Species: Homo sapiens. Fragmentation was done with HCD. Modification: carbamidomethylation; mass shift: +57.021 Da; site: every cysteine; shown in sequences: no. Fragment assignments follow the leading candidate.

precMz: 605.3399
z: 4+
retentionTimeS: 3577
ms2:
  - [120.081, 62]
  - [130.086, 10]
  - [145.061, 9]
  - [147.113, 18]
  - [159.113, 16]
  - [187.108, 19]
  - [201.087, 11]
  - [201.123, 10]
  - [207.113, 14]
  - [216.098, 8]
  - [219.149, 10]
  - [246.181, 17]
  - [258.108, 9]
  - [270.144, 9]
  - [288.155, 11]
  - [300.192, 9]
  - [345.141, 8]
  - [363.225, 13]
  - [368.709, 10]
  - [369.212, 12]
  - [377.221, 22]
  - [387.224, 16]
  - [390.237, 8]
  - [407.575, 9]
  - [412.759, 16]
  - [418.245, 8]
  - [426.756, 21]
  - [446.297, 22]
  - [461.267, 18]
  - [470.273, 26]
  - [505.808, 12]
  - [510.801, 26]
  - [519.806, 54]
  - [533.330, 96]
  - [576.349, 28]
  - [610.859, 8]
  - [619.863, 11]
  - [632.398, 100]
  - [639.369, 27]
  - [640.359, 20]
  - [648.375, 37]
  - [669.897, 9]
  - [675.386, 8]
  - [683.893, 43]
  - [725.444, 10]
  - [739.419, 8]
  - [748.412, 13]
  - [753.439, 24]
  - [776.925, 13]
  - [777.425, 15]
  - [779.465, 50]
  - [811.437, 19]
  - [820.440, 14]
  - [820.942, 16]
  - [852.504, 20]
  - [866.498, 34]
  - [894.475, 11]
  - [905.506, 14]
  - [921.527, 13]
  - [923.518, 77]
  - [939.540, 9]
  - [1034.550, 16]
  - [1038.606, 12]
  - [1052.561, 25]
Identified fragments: {"120.081": "immonium F", "130.086": "y1-17", "145.061": "int. SG", "147.113": "y1", "159.113": "int. VS-28", "187.108": "int. VS", "201.087": "int. AE", "201.123": "int. LS", "216.098": "int. SGA", "246.181": "y2", "258.108": "int. GAE", "270.144": "int. SSL-18", "288.155": "int. SSL", "300.192": "int. LVS", "345.141": "int. SGAE", "368.709": "b7-17^2", "377.221": "b7^2", "387.224": "int. SVLS", "390.237": "y7^2", "418.245": "b8-17^2", "426.756": "b8^2", "446.297": "y4", "461.267": "b9-18^2", "470.273": "b9^2", "510.801": "b10-18^2", "519.806": "b10^2", "533.330": "y5", "576.349": "b11^2", "610.859": "b12-18^2", "619.863": "b12^2", "632.398": "y6", "639.369": "b13-18^2", "640.359": "b6", "648.375": "b13^2", "675.386": "b14-17^2", "683.893": "b14^2", "725.444": "a7", "748.412": "b15^2", "753.439": "b7", "776.925": "b16^2", "777.425": "b16^2 M+1", "779.465": "y7", "811.437": "b17-18^2", "820.440": "b17^2", "820.942": "b17^2 M+1", "852.504": "b8", "866.498": "y8", "905.506": "y9-18", "921.527": "b9-18", "923.518": "y9", "939.540": "b9", "1034.550": "y10-18", "1038.606": "b10", "1052.561": "y10"}
Rank 1: KRPSGNLVSVLSGAEGSFVSSLVK
Confidence: high
Modifications: none | Intensity explained: 91% | Source protein: Regenerating islet-derived protein 3-alpha (REG3A, Q06141) | Species: Homo sapiens | Observed mass: 2417.330 Da | Residues the ladder does not order: K1-N6, S21-L22